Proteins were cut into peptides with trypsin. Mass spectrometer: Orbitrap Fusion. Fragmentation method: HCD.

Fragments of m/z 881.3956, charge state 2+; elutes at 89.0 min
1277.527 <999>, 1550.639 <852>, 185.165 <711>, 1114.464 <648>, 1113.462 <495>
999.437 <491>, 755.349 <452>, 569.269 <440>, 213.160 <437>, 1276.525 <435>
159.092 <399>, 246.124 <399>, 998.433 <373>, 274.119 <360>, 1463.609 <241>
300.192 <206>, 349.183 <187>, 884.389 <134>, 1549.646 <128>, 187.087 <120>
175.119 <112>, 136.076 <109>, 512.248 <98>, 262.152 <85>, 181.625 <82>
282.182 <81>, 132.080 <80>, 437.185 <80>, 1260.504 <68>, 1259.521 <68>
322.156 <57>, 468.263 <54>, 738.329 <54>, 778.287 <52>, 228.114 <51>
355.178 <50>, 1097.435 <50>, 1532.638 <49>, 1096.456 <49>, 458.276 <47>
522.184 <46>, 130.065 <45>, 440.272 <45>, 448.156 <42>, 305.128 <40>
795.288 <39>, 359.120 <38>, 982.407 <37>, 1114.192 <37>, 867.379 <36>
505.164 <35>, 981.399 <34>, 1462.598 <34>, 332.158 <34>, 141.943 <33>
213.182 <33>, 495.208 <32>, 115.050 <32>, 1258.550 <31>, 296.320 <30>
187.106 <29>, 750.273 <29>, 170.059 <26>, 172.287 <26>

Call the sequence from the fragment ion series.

The neutral mass of the precursor (m/z 881.3956, 2+) is 1760.777 Da.

The y ladder begins at 19.018 (water plus a proton) and is read from the C-terminus:
y1 175.119: +156.101 = R
y2 262.152: +87.033 = S
y3 349.183: +87.031 = S
y4 512.248: +163.065 = Y
y5 569.269: +57.021 = G
y6 755.349: +186.080 = W
y7 884.389: +129.040 = E
y8 998.433: +114.044 = N
y9 1113.462: +115.029 = D
y10 1276.525: +163.063 = Y
y11 1462.598: +186.073 = W
y12 1549.646: +87.048 = S
Spacing between the final y ion and MH+: 212.14 = a gap consistent with L/I + V

From a start of one proton (1.007), the b ions read from the N-terminal end:
b2 213.160: +212.153 = a gap consistent with L/I + V
b3 300.192: +87.032 = S

From these steps alone: <gap 212.153>SWYDNEWGYSSR.

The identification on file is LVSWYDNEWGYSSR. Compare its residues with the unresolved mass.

LV accounts for the 212.153 gap (calc. 212.152).
The whole peptide comes to 1760.779 Da, against 1760.777 measured.

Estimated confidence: 0.99
Annotated peaks:
m/z 136.076: imm(Y)
m/z 159.092: imm(W)
m/z 175.119: y1
m/z 185.165: a2
m/z 187.106: int VS
m/z 213.160: b2
m/z 246.124: int SW-CO
m/z 262.152: y2
m/z 274.119: int SW
m/z 282.182: b3-H2O
m/z 300.192: b3
m/z 332.158: y3-NH3
m/z 349.183: y3
m/z 359.120: int DNE
m/z 437.185: int SWY
m/z 468.263: b4-H2O
m/z 512.248: y4
m/z 522.184: int YDNE
m/z 569.269: y5
m/z 738.329: y6-NH3
m/z 755.349: y6
m/z 884.389: y7
m/z 981.399: y8-NH3
m/z 982.407: y8-NH3 13C
m/z 998.433: y8
m/z 1113.462: y9
m/z 1114.464: y9 13C
m/z 1276.525: y10
m/z 1462.598: y11
m/z 1549.646: y12